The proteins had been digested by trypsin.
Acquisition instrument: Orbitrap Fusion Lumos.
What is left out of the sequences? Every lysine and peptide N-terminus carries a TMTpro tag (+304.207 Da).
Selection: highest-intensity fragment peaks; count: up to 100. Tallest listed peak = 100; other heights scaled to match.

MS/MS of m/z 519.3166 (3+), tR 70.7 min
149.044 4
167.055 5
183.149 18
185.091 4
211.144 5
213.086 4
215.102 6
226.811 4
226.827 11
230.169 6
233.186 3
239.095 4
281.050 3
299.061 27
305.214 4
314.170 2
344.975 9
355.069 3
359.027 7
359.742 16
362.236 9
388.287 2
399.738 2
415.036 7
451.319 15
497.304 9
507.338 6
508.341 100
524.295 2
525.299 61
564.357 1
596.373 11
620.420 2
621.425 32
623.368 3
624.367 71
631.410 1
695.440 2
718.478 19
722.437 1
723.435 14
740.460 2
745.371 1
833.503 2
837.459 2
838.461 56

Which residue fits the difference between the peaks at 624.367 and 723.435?
Observed difference: 99.068. Matching residue: valine (V). Residue mass: 99.068.

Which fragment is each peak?
508.341 = y2, 624.367 = b3, 525.299 = b2, 838.461 = b5, 621.425 = y3, 718.478 = y4, 183.149 = int PL-CO, 359.742 = y4 2+, 451.319 = y1, 723.435 = b4, 596.373 = a3, 497.304 = a2, 362.236 = b1, 215.102 = int VD, 211.144 = int PL, 213.086 = int DP, 305.214 = tag ion, 185.091 = int DP-CO, 833.503 = y5, 695.440 = a4, 314.170 = int VVD

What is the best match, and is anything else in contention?
GYVVDPLGK 99%